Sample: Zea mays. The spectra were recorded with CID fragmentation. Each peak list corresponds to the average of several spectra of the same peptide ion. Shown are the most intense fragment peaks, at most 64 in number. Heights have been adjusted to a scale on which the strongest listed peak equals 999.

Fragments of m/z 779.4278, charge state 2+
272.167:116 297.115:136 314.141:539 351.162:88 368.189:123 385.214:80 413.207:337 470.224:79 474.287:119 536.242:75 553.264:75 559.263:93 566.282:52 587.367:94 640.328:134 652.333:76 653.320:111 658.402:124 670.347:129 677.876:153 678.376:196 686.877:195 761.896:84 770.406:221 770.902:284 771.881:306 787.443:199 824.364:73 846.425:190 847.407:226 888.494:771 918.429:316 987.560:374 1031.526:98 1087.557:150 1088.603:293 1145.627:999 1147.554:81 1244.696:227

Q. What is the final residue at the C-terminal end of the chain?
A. Lysine, symbol K.

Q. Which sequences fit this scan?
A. ANQVGTVTEAIEVVK
Probability correct: 99%
Not ruled out: nothing close

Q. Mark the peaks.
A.
m/z 297.115: b3-17
m/z 314.141: b3
m/z 385.214: y7-18^2+
m/z 413.207: b4
m/z 470.224: b5
m/z 474.287: y4
m/z 553.264: b6-18
m/z 587.367: y5
m/z 652.333: b7-18
m/z 653.320: b7-17
m/z 658.402: y6
m/z 670.347: b7
m/z 677.876: y13-18^2+
m/z 678.376: y13-18^2+ isotope
m/z 686.877: y13^2+
m/z 770.406: precursor-18^2+
m/z 770.902: precursor-17^2+
m/z 787.443: y7
m/z 888.494: y8
m/z 987.560: y9
m/z 1088.603: y10
m/z 1145.627: y11
m/z 1244.696: y12

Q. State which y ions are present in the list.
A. y4, y5, y6, y7, y8, y9, y10, y11, y12 and y13.

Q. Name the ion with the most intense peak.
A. m/z 1145.627: y11, the last 11 residues (GTVTEAIEVVK), charge 1+.